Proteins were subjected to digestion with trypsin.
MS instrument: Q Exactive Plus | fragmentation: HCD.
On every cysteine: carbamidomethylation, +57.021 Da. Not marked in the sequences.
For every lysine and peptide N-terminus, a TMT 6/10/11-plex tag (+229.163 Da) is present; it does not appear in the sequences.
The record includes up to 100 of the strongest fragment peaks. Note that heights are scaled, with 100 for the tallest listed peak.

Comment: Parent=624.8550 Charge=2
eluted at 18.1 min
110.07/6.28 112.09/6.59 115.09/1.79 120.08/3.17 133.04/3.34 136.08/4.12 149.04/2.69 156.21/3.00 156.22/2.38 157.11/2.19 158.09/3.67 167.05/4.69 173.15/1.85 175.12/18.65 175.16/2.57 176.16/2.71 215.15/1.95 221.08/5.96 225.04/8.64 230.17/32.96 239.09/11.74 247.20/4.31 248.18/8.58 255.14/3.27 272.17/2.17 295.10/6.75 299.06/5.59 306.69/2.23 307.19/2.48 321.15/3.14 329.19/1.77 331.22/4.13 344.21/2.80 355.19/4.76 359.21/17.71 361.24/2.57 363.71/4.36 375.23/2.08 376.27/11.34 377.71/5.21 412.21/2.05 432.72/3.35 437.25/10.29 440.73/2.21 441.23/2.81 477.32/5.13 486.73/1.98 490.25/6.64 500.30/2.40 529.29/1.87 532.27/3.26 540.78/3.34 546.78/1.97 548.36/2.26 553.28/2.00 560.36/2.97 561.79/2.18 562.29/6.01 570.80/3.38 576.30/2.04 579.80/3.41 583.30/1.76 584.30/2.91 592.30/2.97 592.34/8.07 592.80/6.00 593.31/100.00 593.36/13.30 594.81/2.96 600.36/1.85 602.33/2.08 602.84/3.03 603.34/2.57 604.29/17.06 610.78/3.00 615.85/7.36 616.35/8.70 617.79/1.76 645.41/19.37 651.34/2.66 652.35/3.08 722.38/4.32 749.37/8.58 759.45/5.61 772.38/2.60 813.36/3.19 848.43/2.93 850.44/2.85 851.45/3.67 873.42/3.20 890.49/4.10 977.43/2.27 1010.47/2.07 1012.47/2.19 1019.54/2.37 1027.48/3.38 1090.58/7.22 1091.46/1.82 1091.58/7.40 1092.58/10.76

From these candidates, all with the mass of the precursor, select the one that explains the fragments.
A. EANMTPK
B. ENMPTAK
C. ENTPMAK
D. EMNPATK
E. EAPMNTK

D, sequence EMNPATK.

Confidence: 0.99
Ion assignments: {"376.27": "y1", "477.32": "y2", "548.36": "y3", "645.41": "y4", "759.45": "y5", "890.49": "y6", "359.21": "b1", "490.25": "b2", "604.29": "b3", "772.38": "b5", "331.22": "a1", "576.30": "a3", "615.85": "precursor-H2O^2+", "230.17": "whole tag", "616.35": "precursor-H2O^2+ iso1"}